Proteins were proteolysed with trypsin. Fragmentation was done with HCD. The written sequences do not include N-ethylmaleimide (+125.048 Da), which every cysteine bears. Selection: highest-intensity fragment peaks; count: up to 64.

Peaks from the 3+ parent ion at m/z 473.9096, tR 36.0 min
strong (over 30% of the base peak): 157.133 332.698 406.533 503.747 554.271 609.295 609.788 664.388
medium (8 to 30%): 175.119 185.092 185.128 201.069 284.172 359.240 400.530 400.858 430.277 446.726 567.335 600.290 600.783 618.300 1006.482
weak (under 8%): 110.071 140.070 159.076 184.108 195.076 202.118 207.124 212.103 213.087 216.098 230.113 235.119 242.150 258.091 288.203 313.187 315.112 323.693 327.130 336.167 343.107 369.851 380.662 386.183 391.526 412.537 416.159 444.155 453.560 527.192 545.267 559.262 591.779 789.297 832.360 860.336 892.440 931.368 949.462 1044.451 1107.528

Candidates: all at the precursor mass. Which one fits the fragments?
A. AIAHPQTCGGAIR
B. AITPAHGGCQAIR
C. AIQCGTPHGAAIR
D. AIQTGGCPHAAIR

D - AIQTGGCPHAAIR.

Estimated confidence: 99%
Fragment matches: [(609.788, "y11-NH3++"), (157.133, "a2+"), (554.271, "y10++"), (503.747, "y9++"), (664.388, "y6+"), (609.295, "y11-H2O++"), (332.698, "y6++"), (430.277, "y4+"), (1006.482, "y9+"), (185.128, "b2+"), (175.119, "y1+"), (359.240, "y3+"), (567.335, "y5+"), (446.726, "y7++"), (284.172, "y5++"), (618.300, "y11++"), (313.187, "b3+"), (949.462, "y8+"), (545.267, "y10-H2O++"), (230.113, "internal QT"), (212.103, "internal QT-H2O"), (235.119, "internal PH"), (1107.528, "y10+"), (892.440, "y7+"), (288.203, "y2+"), (216.098, "internal TGG"), (444.155, "internal TGGC"), (207.124, "internal PH-CO"), (369.851, "y10+++"), (202.118, "internal QT-CO"), (242.150, "internal IQ"), (110.071, "immonium H"), (1044.451, "b10-NH3+"), (159.076, "internal TG"), (412.537, "y11+++"), (343.107, "internal GGC")]